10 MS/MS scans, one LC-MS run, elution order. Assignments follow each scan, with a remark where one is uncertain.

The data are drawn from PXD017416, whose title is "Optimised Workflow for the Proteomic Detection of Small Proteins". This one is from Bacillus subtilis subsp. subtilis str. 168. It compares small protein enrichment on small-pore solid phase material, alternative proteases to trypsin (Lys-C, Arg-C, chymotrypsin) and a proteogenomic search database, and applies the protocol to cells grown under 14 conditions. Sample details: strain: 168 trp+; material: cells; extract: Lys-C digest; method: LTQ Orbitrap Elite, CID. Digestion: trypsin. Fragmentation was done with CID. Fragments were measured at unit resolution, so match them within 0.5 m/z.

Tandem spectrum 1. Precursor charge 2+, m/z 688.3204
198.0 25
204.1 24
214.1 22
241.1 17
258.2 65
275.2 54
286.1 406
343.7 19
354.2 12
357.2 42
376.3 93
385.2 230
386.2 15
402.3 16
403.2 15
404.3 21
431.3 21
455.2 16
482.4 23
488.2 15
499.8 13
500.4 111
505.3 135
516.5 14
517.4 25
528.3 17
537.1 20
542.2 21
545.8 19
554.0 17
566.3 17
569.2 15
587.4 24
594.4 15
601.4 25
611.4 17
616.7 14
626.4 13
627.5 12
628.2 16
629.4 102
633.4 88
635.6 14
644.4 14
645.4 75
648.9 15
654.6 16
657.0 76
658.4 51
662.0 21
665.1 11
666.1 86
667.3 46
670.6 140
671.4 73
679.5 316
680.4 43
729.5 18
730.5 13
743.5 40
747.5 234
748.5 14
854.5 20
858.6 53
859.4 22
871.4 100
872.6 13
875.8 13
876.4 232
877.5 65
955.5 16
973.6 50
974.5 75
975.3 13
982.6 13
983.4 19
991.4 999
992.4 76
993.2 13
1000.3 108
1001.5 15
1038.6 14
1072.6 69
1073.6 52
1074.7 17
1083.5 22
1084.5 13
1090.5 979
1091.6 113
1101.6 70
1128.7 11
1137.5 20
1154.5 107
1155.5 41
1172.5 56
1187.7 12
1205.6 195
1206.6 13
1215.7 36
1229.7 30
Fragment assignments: 204.1 = y2 +GK, 275.2 = y3 +A, 376.3 = y4 +T, 505.3 = y5 +E, 633.4 = y6 +Q, 747.5 = y7 +N, 876.4 = y8 +E, 991.4 = y9 +D, 1090.5 = y10 +V, 1205.6 = y11 +D, 286.1 = b2 +(cam)-ID, 385.2 = b3 +V, 500.4 = b4 +D, 629.4 = b5 +E, 743.5 = b6 +N, 871.4 = b7 +Q, 1000.3 = b8 +E, 1101.6 = b9 +T, 1172.5 = b10 +A, 1229.7 = b11 +G, 973.6 = y9-H2O, 974.5 = y9-NH3, 1072.6 = y10-H2O, 482.4 = b4-H2O, 1083.5 = b9-H2O, 1154.5 = b10-H2O, 357.2 = a3, 601.4 = a5, 679.5 = precursor-H2O++, 386.2 = b3 isotope, 748.5 = y7 isotope, 872.6 = b7 isotope, 877.5 = y8 isotope, 975.3 = y9-NH3 isotope, 992.4 = y9 isotope, 1001.5 = b8 isotope, 1091.6 = y10 isotope, 1206.6 = y11 isotope
Call: (cam)-IDVDENQETAGK, good, 85%; else something else, speculative, 15%
PTMs: carbamidomethylation on the N-terminus
Bond coverage: 11 of 11
Source protein: Thioredoxin (trxA, P14949)
Organism: Bacillus subtilis

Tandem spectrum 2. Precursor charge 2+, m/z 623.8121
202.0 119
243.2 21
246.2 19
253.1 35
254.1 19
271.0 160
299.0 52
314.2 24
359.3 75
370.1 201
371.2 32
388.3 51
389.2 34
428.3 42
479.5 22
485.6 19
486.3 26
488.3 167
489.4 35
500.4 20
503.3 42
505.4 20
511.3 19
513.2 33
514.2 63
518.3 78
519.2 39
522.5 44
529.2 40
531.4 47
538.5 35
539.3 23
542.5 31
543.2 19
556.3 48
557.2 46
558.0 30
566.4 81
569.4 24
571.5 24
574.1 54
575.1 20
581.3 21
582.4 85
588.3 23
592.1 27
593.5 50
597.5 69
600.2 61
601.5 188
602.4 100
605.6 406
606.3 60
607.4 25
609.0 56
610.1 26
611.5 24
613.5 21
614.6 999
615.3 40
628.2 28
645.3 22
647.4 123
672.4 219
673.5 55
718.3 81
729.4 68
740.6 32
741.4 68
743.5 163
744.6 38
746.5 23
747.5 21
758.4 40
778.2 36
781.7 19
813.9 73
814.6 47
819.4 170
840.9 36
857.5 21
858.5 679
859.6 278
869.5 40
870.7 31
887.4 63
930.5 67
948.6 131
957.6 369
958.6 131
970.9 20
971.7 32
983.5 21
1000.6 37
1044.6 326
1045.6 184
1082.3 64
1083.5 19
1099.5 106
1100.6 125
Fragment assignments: 518.3 = y4, 647.4 = y5 +E, 718.3 = y6 +A, 819.4 = y7 +T, 948.6 = y8 +E, 428.3 = b4, 529.2 = b5 +T, 600.2 = b6 +A, 729.4 = b7 +E, 858.5 = b8 +E, 1100.6 = b10 +IE, 930.5 = y8-H2O, 1044.6 = y9-NH3, 511.3 = b5-H2O, 582.4 = b6-H2O, 271.0 = a3, 614.6 = precursor-H2O++, 859.6 = b8 isotope, 1045.6 = y9-NH3 isotope
Call: (carb)-AALETAEEIEK, good, 85%; else something else, speculative, 15%
PTMs: carbamylation on the N-terminus
Bond coverage: 7 of 10
Source protein: Enoyl-[acyl-carrier-protein] reductase [NADPH] FabL (fabL, P71079)
Organism: Bacillus subtilis

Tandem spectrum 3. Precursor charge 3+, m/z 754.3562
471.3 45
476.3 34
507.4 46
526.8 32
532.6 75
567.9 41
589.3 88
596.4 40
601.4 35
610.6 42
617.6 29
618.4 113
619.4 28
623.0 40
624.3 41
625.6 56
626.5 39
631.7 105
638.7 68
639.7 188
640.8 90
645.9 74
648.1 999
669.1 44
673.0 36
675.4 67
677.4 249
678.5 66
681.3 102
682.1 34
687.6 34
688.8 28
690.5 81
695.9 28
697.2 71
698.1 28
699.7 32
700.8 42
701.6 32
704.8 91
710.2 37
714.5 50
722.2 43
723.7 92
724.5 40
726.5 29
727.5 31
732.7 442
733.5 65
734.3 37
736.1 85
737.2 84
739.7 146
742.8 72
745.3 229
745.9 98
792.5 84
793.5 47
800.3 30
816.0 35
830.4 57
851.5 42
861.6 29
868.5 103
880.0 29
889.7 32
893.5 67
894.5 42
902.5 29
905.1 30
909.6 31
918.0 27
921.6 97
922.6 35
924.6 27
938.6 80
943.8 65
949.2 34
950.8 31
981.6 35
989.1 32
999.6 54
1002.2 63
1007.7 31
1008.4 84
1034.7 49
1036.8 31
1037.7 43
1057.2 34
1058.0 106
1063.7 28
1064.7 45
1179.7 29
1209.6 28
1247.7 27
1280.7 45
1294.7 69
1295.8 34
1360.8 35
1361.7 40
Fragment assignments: none
Call: unknown

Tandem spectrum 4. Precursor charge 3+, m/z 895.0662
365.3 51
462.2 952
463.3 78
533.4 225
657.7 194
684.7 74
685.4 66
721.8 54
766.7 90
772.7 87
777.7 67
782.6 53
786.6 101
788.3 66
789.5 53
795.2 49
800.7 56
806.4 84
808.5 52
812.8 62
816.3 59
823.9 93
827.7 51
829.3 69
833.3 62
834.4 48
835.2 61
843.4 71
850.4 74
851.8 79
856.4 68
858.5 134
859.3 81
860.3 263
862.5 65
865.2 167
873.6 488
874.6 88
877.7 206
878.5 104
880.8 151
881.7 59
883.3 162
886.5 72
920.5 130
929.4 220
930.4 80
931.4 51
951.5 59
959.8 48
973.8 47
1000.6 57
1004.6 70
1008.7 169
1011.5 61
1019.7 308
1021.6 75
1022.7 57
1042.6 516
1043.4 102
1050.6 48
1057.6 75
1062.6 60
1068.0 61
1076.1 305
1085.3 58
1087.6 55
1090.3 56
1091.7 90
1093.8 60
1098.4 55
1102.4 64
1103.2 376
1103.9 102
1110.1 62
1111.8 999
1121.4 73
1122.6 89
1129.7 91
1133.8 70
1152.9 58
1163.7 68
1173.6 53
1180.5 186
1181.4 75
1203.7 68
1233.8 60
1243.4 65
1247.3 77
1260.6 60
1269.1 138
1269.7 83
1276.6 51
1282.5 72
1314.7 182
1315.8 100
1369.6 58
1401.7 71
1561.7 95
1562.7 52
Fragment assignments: 462.2 = y4, 533.4 = y5 +A, 806.4 = y7 +C(cam)L, 920.5 = y8 +N, 1021.6 = y9 +T, 1122.6 = y10 +T, 1369.6 = y12 +SC(cam), 685.4 = y12++, 929.4 = b8, 1042.6 = b9 +I, 1314.7 = b12 +SNA, 657.7 = b12++, 1401.7 = b13 +S, 1561.7 = b14 +C(cam), 1019.7 = b18++, 1076.1 = b19++ +L, 1111.8 = b20++ +A, 1233.8 = b22++ +PF, 1269.1 = b23++ +A, 873.6 = b16-H2O++, 463.3 = y4 isotope, 930.4 = b8 isotope, 1022.7 = y9 isotope, 1043.4 = b9 isotope, 1315.8 = b12 isotope, 1562.7 = b14 isotope
Call: (carb)-YDAANHDVISNASC(cam)TTNC(cam)LAPFAK, fair, 70%; else something else, speculative, 30%

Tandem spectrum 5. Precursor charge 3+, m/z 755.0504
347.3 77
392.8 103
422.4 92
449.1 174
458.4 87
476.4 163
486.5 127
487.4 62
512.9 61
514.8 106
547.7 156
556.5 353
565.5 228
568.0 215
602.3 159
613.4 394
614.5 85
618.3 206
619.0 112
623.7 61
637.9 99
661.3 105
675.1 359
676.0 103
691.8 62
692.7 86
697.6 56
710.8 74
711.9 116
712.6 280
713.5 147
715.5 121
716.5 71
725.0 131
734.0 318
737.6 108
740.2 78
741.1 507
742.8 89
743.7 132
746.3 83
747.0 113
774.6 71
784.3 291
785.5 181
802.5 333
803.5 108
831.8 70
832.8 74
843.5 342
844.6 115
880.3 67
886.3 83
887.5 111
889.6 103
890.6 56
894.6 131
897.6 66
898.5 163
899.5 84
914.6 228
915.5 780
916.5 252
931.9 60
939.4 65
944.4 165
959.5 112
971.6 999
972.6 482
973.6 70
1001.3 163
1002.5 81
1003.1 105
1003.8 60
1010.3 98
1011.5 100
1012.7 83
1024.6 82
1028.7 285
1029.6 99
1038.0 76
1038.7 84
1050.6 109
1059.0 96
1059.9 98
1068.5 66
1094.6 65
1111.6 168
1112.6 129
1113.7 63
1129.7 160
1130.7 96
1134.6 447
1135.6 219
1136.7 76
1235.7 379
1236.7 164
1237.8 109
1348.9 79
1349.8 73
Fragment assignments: 347.3 = y3 +SLK, 476.4 = y4 +E, 613.4 = y5 +H, 712.6 = y6 +V, 843.5 = y7 +M, 422.4 = y7++, 914.6 = y8 +A, 971.6 = y9 +G, 486.5 = y9++, 1134.6 = y10 +Y, 568.0 = y10++, 1235.7 = y11 +T, 618.3 = y11++, 1348.9 = y12 +I, 675.1 = y12++, 831.8 = y15++ +LSI, 602.3 = b5, 715.5 = b6 +L, 802.5 = b7 +S, 915.5 = b8 +I, 1028.7 = b9 +I, 1129.7 = b10 +T, 565.5 = b10++, 710.8 = b13++ +YGA, 894.6 = b16++ +MVH, 898.5 = b8-NH3, 1111.6 = b10-H2O, 556.5 = b10-H2O++, 887.5 = a8, 614.5 = y5 isotope, 713.5 = y6 isotope, 716.5 = b6 isotope, 803.5 = b7 isotope, 844.6 = y7 isotope, 899.5 = b8-NH3 isotope, 916.5 = b8 isotope, 972.6 = y9 isotope, 1029.6 = b9 isotope, 1112.6 = b10-H2O isotope, 1130.7 = b10 isotope, 1135.6 = y10 isotope, 1236.7 = y11 isotope
Call: (carb)-REGTDLSIITYGAMVHESLK, fair, 65%; else something else, speculative, 35%

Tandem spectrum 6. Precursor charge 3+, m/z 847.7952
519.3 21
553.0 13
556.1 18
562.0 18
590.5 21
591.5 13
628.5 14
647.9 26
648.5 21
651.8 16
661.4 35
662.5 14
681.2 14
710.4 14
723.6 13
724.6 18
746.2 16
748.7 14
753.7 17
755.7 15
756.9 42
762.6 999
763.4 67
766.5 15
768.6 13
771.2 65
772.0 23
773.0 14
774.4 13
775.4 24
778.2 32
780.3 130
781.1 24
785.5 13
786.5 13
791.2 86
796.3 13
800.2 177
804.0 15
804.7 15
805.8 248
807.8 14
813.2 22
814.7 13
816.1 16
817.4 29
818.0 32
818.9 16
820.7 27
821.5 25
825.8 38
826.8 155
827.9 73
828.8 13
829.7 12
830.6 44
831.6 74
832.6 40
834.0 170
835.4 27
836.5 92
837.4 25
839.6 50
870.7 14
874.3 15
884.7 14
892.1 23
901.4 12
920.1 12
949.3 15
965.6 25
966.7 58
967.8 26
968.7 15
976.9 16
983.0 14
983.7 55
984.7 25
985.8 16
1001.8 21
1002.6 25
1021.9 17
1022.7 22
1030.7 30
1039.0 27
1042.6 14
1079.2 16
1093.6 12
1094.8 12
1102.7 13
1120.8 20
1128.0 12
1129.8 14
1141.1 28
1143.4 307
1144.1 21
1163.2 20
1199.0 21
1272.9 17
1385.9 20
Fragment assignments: 590.5 = y6, 661.4 = y7 +A, 831.6 = y9 +GL, 1001.8 = y11 +GI, 780.3 = y17++, 836.5 = b8-H2O, 966.7 = b9-NH3, 826.8 = a8, 662.5 = y7 isotope, 832.6 = y9 isotope, 837.4 = b8-H2O isotope, 967.8 = b9-NH3 isotope
Call: (carb)-LKAGNTIIEPTSGNTGIGLAMVAAAK, speculative, 35%; else something else, fair, 65%

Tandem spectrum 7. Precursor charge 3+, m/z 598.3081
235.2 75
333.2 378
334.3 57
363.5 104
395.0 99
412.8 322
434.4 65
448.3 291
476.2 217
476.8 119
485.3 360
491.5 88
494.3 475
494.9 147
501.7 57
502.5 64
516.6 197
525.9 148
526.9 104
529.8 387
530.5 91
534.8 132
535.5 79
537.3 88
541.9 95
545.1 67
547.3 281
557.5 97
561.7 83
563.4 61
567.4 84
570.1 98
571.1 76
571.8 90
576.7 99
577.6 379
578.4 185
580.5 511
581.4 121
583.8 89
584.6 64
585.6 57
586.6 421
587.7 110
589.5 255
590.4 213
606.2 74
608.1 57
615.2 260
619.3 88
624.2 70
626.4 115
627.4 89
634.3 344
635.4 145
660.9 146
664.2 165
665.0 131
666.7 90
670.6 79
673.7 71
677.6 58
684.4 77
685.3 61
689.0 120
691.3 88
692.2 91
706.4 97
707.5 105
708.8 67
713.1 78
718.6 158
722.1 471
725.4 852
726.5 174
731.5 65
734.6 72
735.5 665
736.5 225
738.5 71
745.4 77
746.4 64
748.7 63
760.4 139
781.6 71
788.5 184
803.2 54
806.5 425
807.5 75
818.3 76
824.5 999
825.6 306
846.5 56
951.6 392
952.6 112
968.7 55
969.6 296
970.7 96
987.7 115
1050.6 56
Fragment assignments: 333.2 = y2 +WK, 448.3 = y3 +D, 547.3 = y4 +V, 634.3 = y5 +S, 735.5 = y6 +T, 806.5 = y7 +A, 485.3 = y8++ +Y, 534.8 = y9++ +V, 626.4 = b5, 725.4 = b6 +V, 824.5 = b7 +V, 412.8 = b7++, 494.3 = b8++ +Y, 529.8 = b9++ +A, 580.5 = b10++ +T, 1050.6 = y9-H2O, 722.1 = b13-H2O++, 969.6 = y8 or b8-H2O, 635.4 = y5 isotope, 726.5 = b6 isotope, 736.5 = y6 isotope, 825.6 = b7 isotope
Call: (carb)-DKEPLVVYATSVDWK, tentative, 45%; else DK(carb)EPLVVYATSVDWK, speculative, 35%; else something else, speculative, 20%

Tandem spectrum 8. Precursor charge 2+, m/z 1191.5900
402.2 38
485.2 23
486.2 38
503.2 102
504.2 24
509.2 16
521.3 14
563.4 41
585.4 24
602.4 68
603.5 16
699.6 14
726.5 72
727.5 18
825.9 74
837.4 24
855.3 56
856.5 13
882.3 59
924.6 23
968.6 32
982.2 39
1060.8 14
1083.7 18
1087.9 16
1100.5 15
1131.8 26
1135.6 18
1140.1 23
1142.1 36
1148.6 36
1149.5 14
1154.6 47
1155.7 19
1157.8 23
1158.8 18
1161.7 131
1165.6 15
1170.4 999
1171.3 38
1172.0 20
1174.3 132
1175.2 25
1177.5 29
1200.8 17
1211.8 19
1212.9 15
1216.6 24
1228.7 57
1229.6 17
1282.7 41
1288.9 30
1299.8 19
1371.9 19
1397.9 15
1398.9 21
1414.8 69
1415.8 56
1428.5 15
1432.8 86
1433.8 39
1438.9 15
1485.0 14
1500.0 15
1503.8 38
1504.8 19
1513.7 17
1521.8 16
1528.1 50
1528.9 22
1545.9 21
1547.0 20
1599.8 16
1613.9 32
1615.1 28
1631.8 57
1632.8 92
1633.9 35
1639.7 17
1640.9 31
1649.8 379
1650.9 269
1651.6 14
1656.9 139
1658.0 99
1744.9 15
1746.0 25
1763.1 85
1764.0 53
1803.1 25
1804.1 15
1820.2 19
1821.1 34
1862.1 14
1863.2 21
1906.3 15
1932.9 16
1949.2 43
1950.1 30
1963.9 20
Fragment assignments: 563.4 = y5, 726.5 = y6 +Y, 855.3 = y7 +E, 968.6 = y8 +L, 1154.6 = y9 +W, 1282.7 = y11 +GA, 1649.8 = y14 +PNR, 1763.1 = y15 +I, 982.2 = y17++ +TV, 1157.8 = b11, 1228.7 = b12 +A, 1414.8 = b13 +W, 1656.9 = b15 +LE, 837.4 = y7-H2O, 1631.8 = y14-H2O, 1632.8 = y14-NH3, 1746.0 = y15-NH3, 402.2 = b4-H2O, 503.2 = b5-H2O, 602.4 = b6-H2O, 1803.1 = b16-NH3, 504.2 = b5-H2O isotope, 603.5 = b6-H2O isotope, 727.5 = y6 isotope, 856.5 = y7 isotope, 1155.7 = y9 isotope, 1158.8 = b11 isotope, 1229.6 = b12 isotope, 1415.8 = b13 isotope, 1633.9 = y14-NH3 isotope, 1650.9 = y14 isotope, 1658.0 = b15 isotope, 1764.0 = y15 isotope, 1804.1 = b16-NH3 isotope
Call: (carb)-GFTATVIPNRGAWLEYETDAK, good, 85%; else something else, speculative, 15%
PTMs: carbamylation on the N-terminus
Bond coverage: 10 of 20
Source protein: DNA-directed RNA polymerase subunit beta (rpoB, P37870)
Organism: Bacillus subtilis

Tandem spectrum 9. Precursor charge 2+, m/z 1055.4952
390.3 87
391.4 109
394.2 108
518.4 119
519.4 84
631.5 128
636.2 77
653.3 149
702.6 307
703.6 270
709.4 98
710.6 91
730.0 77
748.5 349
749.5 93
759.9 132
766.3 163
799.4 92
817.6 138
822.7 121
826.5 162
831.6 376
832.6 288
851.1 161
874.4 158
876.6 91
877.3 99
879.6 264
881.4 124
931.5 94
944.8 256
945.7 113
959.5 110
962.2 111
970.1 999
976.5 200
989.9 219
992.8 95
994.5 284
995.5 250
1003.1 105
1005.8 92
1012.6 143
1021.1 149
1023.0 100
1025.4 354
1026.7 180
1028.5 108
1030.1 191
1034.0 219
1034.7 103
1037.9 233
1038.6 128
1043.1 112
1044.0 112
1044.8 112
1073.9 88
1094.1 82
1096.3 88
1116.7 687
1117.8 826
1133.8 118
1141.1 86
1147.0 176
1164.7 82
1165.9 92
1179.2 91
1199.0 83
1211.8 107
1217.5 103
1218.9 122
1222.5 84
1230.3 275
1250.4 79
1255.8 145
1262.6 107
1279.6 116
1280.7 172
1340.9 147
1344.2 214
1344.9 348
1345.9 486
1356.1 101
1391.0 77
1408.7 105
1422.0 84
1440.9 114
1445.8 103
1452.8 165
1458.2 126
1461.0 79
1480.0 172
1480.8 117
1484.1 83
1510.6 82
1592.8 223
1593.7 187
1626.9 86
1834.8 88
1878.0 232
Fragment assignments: 390.3 = y4, 518.4 = y5 +Q, 631.5 = y6 +L, 702.6 = y7 +A, 831.6 = y8 +E, 944.8 = y9 +I, 1116.7 = y11 +GD, 1344.9 = y13 +DL, 653.3 = b5, 766.3 = b6 +I, 881.4 = b7 +D, 994.5 = b8 +L, 1279.6 = b11 +GDI, 1408.7 = b12 +E, 1592.8 = b14 +AL, 1211.8 = y12-H2O, 1440.9 = y14-NH3, 636.2 = b5-NH3, 748.5 = b6-H2O, 976.5 = b8-H2O, 749.5 = b6-H2O isotope, 945.7 = y9 isotope, 1593.7 = b14 isotope
Call: (carb)-EYDDSIDLGDIEALQGVSK, good, 85%; else something else, speculative, 15%
PTMs: carbamylation on the N-terminus
Bond coverage: 10 of 18
Source protein: Zinc-dependent sulfurtransferase SufU (sufU, O32163)
Organism: Bacillus subtilis

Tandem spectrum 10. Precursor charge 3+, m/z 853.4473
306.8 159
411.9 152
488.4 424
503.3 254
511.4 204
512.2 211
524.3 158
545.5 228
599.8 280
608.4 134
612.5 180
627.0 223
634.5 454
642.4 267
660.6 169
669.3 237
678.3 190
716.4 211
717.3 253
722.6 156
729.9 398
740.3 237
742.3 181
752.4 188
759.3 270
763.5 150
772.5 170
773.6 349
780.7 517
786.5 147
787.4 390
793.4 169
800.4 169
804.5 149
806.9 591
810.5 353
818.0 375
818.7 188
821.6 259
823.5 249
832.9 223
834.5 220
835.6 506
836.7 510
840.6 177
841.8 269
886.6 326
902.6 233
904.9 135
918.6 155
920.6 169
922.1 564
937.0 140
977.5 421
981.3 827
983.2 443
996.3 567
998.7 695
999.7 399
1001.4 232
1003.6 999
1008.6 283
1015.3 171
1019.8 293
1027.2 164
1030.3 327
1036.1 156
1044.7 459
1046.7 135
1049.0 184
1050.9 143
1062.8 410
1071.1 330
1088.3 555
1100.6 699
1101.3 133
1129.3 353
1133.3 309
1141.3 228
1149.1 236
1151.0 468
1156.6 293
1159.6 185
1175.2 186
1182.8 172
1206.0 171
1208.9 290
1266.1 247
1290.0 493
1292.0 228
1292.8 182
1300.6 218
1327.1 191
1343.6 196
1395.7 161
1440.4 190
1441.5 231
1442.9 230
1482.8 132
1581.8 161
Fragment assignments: 488.4 = y4, 545.5 = y5 +G, 773.6 = y7 +DL, 902.6 = y8 +E, 1003.6 = y9 +T, 729.9 = y14++, 780.7 = y15++ +T, 922.1 = y18++ +AVL, 716.4 = b6, 787.4 = b7 +A, 1343.6 = b13, 1442.9 = b14 +V, 998.7 = b19-H2O++, 1141.3 = b22-H2O++, 886.6 = b8 or y17++, 1027.2 = b20-H2O++ or y20-H2O++, 1036.1 = y20++ or b20++, 1100.6 = b10 or y21++
Call: (carb)-AMLEDIAVLTGGEVITEDLGLDLK, good, 85%; else something else, speculative, 15%
PTMs: carbamylation on the N-terminus
Bond coverage: 11 of 23
Source protein: Chaperonin GroEL (groEL, P28598)
Organism: Bacillus subtilis